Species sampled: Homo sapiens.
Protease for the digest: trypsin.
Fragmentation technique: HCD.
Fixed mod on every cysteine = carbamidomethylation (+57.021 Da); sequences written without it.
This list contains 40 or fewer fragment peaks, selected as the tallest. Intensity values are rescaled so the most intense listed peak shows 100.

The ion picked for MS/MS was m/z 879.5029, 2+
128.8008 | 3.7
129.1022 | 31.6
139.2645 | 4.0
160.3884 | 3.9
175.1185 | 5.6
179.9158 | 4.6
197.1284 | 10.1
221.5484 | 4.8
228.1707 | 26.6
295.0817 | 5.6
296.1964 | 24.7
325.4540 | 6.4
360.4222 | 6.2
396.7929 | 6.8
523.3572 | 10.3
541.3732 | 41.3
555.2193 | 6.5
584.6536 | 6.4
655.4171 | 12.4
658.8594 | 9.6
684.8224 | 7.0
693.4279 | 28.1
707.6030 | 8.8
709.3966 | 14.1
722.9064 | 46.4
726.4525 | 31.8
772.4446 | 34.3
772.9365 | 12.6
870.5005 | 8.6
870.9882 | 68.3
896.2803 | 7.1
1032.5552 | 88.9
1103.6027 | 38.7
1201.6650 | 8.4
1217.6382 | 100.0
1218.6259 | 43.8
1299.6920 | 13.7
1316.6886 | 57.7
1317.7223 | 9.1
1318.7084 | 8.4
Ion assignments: 175.12 is y1; 772.44 is y6; 1032.56 is y8; 1103.60 is y9; 1217.64 is y10; 1316.69 is y11; 658.86 is y11++; 722.91 is y12++; 541.37 is b5; 655.42 is b6; 726.45 is b7; 1299.69 is y11-NH3; 197.13 is b2-H2O; 296.20 is b3-H2O; 523.36 is b5-H2O; 870.50 is p-H2O++; 870.99 is p-NH3++; 228.17 is int. VK
Sequence: ITVKVNAPYNKINQR - 99%
Mass error: -2.0 ppm